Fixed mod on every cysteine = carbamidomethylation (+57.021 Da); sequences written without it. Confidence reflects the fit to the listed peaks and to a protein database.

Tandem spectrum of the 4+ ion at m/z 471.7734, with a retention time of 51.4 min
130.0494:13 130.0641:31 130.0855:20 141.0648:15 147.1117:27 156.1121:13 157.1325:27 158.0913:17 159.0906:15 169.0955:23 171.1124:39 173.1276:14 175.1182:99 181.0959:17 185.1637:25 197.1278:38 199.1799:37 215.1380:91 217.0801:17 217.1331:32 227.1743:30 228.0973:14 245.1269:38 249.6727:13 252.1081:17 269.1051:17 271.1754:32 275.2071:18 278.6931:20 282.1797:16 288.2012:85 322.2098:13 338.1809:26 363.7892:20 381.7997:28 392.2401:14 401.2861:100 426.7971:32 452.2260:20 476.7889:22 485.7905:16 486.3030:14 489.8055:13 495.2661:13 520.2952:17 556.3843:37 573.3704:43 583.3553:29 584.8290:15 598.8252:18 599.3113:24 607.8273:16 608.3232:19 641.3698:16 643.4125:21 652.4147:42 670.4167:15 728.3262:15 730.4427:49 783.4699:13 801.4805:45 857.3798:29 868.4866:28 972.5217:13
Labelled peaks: 175.1182: y1; 288.2012: y2; 401.2861: y3; 573.3704: y5; 670.4167: y6; 641.3698: b5; 607.8273: b10++; 495.2661: b13+++; 158.0913: y1-NH3; 271.1754: y2-NH3; 652.4147: y6-H2O; 868.4866: y8-H2O; 598.8252: b10-H2O++; 599.3113: b10-NH3++; 215.1380: a2; 486.3030: int. KPFI; 608.3232: b10++ iso1
Potential peptides:
  EINRKPFISEPTALIR [90%]
Theoretical neutral mass: 1883.0629 Da
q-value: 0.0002
From protein: Homoserine dehydrogenase (hom, A0A0K2GJN8)
Residues: 416-431
Precursor neutral mass: 1883.064 Da
Stretches of unproven order: E1-K5, P6-E10, T12-A13

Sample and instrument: Organism(s): Nitrospira moscoviensis. The digest was prepared with trypsin. Instrument | Q Exactive.